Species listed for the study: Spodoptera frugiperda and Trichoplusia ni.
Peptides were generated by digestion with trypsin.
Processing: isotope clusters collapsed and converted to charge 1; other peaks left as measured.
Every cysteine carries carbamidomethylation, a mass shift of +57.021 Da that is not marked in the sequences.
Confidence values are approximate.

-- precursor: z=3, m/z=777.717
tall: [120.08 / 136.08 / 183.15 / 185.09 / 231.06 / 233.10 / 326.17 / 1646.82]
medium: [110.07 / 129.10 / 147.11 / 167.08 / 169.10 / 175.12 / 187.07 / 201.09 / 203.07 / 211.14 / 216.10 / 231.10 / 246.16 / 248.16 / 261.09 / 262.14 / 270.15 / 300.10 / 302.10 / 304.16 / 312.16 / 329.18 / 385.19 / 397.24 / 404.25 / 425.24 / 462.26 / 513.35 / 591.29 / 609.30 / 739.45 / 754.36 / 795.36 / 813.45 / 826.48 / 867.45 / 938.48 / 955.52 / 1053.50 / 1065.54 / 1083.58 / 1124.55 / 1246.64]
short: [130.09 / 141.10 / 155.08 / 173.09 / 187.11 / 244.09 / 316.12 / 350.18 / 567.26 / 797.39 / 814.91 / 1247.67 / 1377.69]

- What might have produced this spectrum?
  EMPIDVPATMYQESPEPLRK
Certainty: 99%

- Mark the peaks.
  147.11 y1 +K | 513.35 y4 +PLR | 739.45 y6 +PE | 826.48 y7 +S | 955.52 y8 +E | 1083.58 y9 +Q | 1246.64 y10 +Y | 1377.69 y11 +M | 1646.82 y14 +PAT | 261.09 b2 +EM | 129.10 y1-H2O | 130.09 y1-NH3 | 814.91 y14-H2O^2 | 233.10 a2 | 270.15 int. PAT | 312.16 int. DVP | 326.17 int. PID | 425.24 int. PIDV | 136.08 Imm-Y